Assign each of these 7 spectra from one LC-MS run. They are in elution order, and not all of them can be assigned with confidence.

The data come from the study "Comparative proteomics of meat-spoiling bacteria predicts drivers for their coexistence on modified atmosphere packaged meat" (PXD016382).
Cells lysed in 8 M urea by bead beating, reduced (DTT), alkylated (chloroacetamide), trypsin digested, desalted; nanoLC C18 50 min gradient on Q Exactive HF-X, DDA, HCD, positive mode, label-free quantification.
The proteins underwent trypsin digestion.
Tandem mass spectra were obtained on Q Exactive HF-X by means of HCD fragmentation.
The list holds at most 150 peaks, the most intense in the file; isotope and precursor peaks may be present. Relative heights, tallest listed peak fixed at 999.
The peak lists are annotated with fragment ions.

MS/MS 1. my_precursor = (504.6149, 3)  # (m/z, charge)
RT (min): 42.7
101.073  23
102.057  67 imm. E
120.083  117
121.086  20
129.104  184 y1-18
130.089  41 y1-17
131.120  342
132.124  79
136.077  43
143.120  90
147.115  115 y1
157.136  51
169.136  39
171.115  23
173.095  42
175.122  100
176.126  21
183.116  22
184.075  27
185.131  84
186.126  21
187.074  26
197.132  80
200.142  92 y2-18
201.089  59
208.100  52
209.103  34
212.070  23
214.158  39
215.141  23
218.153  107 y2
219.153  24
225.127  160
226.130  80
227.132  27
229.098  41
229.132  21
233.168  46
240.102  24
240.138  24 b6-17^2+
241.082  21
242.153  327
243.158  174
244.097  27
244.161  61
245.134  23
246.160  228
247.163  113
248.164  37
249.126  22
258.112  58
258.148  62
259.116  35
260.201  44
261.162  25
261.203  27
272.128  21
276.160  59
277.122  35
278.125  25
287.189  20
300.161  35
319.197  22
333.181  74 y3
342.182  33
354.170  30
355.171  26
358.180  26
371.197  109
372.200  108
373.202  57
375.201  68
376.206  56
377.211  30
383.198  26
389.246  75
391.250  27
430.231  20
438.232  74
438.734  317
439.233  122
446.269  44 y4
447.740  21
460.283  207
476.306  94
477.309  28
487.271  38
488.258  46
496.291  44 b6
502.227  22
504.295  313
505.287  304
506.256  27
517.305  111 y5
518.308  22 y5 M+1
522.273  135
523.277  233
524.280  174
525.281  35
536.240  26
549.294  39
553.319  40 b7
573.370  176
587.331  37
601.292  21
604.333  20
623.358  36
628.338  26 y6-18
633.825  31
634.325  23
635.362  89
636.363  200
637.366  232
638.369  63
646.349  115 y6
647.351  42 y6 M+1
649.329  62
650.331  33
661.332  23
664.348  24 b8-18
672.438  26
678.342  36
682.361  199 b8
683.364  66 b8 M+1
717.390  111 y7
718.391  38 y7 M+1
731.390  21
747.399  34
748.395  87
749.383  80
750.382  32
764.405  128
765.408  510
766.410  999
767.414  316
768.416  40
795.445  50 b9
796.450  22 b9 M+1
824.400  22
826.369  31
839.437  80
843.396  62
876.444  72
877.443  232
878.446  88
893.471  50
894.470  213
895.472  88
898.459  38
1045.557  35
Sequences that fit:
#1 GGGKPVGELAEAIDAK | high, 90%

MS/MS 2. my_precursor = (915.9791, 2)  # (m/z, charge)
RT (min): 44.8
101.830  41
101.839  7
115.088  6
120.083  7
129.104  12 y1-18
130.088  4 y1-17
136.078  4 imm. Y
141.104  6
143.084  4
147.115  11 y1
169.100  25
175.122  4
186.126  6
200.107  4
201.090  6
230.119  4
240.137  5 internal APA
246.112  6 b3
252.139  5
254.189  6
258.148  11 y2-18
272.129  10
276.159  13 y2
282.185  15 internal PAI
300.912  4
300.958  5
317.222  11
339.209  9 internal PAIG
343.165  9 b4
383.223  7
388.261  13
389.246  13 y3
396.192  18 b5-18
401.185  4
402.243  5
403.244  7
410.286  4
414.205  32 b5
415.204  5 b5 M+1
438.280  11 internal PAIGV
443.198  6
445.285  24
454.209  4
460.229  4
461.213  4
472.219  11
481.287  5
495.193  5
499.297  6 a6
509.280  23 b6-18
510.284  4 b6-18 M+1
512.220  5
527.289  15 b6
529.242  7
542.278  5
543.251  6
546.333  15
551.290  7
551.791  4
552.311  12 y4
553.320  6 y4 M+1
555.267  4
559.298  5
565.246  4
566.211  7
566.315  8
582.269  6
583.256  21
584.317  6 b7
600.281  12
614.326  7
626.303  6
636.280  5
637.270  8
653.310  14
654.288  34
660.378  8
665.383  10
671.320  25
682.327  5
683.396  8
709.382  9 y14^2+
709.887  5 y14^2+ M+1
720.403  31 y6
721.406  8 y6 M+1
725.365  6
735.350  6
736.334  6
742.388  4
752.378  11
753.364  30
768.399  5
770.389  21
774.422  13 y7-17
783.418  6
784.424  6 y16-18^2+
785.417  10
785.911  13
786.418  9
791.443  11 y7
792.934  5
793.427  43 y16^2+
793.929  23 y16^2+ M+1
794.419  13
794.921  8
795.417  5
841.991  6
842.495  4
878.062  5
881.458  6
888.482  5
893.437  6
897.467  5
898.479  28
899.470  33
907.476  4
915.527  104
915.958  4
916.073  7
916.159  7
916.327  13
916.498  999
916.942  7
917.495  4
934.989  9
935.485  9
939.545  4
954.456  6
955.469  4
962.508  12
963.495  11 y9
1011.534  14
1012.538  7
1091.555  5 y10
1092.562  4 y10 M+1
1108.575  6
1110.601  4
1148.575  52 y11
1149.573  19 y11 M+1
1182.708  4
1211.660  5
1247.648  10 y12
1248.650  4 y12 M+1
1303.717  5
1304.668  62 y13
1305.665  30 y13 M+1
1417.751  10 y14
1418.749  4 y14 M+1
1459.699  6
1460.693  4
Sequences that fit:
#1 SGTPAIGVGQGN(+0.98)APAYIEK | moderate, 75%
#2 SGTPAIGVGQ(+0.98)GNAPAYIEK | very low, 20%
The peaks do not settle the modification site.

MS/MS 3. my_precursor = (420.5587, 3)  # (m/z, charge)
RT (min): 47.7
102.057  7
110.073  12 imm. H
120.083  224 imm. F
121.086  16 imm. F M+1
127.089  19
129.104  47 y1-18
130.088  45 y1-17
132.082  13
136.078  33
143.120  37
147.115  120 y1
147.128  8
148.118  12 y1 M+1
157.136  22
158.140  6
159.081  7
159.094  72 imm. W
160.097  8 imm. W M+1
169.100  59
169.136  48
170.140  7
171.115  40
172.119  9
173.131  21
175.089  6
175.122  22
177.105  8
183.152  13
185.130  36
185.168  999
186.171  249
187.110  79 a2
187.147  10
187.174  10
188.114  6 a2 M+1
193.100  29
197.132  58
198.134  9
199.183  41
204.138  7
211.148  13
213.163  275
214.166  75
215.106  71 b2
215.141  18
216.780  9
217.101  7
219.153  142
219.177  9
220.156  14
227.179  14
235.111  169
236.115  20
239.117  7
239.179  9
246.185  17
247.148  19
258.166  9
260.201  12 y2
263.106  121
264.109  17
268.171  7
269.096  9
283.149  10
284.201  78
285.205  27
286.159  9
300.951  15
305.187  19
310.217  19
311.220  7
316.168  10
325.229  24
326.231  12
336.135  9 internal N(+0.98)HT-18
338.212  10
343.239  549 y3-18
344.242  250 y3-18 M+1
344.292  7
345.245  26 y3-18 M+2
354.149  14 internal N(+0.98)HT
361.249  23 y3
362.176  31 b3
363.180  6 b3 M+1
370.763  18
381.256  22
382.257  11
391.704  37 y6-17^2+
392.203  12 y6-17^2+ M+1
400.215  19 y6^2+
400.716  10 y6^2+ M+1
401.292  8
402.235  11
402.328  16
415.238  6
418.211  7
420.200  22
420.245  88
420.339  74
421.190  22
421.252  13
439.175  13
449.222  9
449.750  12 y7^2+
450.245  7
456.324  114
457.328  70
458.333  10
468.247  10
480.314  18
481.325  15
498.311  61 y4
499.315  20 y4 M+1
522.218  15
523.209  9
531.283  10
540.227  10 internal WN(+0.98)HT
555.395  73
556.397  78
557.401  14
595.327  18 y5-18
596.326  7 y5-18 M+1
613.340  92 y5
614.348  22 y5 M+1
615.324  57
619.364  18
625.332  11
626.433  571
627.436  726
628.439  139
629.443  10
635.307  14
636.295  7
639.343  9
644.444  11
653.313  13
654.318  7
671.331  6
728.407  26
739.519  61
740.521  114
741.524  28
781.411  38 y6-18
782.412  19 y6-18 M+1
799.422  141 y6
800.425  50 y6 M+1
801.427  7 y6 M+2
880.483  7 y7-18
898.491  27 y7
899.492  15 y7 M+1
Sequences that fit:
#1 VDFVWN(+0.98)HTIK | very high, 99%

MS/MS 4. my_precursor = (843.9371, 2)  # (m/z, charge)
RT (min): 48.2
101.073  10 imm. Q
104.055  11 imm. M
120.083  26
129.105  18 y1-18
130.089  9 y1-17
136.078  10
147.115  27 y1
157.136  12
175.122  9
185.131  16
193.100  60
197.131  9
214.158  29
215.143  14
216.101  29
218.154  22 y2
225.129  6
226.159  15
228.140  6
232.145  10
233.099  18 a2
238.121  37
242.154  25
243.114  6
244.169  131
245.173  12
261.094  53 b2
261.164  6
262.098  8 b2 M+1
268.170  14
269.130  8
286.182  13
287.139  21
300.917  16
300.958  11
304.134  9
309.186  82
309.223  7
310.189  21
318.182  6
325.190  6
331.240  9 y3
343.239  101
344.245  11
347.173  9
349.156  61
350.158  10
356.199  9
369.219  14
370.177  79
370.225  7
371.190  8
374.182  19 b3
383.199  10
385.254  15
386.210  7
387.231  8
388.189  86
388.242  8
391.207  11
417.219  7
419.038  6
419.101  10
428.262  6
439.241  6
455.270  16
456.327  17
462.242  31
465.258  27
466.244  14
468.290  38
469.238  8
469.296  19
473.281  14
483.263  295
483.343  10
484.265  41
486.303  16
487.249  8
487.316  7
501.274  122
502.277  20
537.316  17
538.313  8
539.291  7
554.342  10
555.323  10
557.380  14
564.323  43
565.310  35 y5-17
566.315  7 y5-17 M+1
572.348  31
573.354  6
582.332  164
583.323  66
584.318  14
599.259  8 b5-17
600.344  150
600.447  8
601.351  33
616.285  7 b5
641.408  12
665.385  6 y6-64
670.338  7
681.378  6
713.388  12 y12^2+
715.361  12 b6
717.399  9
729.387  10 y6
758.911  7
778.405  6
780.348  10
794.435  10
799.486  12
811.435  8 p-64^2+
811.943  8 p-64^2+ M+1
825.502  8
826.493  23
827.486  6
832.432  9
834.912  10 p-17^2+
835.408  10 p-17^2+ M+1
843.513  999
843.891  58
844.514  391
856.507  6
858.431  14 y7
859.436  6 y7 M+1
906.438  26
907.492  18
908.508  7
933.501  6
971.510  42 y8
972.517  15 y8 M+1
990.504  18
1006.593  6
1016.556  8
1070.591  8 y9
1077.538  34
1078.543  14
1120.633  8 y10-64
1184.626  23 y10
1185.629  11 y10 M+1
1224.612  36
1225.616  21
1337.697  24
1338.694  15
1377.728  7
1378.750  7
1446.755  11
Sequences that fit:
#1 MELQNVLEM(+15.99)NHIAK via the M+1 peak | very high, 98%

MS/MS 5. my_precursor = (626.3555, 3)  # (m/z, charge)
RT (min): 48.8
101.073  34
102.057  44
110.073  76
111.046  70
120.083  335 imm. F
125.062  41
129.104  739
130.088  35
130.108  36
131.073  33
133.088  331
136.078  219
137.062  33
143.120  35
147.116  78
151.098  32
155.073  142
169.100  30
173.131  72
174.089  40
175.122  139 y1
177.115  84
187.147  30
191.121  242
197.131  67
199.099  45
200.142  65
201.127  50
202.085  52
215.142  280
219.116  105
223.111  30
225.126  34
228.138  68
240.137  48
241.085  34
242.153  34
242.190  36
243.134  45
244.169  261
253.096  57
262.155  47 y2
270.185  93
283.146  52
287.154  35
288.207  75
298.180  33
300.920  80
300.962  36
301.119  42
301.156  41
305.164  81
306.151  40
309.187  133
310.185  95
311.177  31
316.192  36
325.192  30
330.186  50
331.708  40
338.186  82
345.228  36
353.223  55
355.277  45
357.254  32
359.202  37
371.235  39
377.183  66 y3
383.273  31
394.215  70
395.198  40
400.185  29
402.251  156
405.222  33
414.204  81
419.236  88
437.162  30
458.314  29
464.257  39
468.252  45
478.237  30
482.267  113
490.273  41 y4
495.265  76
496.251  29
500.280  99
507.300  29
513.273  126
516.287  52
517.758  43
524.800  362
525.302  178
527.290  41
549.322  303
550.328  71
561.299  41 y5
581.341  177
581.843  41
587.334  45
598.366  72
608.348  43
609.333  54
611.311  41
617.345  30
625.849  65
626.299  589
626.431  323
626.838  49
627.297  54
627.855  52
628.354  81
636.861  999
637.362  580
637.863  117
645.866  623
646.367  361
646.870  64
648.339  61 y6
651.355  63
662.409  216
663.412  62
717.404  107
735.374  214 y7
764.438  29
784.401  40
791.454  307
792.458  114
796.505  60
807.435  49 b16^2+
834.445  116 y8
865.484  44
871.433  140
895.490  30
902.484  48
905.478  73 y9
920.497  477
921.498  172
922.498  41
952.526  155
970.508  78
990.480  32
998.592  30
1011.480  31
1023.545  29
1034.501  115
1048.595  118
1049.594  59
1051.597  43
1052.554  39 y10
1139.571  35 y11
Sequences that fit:
#1 ANIPARISFAVSSAIDSR via the M+2 peak | moderate, 80%
#2 AN(+0.98)IPARISFAVSSAIDSR via the M+1 peak | very low, 5%
Deamidation and a 13C precursor both add about 1 Da.

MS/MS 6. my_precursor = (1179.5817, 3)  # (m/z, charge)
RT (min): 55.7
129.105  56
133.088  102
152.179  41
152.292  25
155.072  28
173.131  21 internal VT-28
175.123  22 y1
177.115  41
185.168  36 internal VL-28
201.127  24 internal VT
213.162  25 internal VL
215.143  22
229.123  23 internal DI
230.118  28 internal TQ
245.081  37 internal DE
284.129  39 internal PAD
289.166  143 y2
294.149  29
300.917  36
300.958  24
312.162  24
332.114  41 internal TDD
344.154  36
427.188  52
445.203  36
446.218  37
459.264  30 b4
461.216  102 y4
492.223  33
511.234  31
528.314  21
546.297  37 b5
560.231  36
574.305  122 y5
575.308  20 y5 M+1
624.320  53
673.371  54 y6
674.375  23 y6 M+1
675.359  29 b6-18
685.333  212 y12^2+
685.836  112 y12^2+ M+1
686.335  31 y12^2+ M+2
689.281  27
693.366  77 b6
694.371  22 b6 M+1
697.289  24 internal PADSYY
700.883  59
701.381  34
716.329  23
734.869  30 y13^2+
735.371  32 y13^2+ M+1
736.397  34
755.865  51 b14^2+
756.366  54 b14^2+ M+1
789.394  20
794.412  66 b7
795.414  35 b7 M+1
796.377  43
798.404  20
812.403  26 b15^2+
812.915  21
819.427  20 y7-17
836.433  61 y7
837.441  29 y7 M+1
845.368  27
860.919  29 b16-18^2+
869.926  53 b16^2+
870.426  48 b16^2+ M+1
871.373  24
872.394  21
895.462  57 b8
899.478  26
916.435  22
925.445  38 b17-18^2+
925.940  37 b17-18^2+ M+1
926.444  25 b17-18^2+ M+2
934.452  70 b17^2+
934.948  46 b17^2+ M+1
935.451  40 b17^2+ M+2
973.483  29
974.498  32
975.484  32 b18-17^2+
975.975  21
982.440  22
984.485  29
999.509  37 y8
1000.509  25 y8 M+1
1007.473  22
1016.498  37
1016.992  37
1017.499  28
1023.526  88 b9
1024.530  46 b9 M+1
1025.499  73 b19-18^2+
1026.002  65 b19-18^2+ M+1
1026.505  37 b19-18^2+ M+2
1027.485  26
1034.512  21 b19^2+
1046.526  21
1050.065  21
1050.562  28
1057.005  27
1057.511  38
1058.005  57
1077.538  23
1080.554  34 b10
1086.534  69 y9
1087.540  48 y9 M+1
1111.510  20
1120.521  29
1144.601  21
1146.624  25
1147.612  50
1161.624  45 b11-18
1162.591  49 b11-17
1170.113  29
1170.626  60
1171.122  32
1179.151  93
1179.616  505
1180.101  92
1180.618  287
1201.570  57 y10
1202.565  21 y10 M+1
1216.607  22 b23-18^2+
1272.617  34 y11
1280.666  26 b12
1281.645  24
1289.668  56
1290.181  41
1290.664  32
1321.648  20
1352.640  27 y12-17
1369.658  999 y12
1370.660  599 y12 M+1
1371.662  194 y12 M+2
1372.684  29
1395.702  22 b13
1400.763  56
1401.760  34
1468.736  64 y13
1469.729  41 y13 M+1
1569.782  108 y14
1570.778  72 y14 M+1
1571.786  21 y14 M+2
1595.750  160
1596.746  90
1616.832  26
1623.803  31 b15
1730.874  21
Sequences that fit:
#1 KTTQSFTTQGVTDDIDEVTVPADSYYVLGDNR via the M+1 peak | very high, 99%

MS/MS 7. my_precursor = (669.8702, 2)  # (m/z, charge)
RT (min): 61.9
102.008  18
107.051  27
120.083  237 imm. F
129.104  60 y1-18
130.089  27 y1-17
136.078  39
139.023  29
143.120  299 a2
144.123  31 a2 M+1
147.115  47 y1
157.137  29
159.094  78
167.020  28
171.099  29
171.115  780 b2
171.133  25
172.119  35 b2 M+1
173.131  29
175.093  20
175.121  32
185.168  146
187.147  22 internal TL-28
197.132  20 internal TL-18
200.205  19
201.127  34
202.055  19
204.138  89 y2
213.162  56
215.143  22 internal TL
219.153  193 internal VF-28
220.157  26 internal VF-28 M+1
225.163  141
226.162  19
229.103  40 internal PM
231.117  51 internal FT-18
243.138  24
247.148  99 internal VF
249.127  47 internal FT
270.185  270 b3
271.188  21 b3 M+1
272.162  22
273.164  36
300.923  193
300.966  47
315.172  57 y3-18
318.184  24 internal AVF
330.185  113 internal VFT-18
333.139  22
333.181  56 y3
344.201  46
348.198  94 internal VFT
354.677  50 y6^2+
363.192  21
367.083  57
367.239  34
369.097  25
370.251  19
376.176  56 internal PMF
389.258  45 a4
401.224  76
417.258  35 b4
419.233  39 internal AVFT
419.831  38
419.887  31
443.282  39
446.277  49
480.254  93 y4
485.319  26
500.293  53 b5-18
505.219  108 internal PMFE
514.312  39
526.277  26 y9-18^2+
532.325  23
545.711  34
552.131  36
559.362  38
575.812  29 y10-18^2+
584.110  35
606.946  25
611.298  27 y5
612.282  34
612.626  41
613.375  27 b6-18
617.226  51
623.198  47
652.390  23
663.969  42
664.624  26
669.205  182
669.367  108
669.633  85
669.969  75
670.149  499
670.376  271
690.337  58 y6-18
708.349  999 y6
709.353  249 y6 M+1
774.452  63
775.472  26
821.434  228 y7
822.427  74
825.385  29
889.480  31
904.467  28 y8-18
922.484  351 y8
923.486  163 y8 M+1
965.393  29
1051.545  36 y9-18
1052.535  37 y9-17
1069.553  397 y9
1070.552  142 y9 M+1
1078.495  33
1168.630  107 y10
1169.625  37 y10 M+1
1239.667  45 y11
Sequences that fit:
#1 VAVFTLPMFEGK | very high, 99%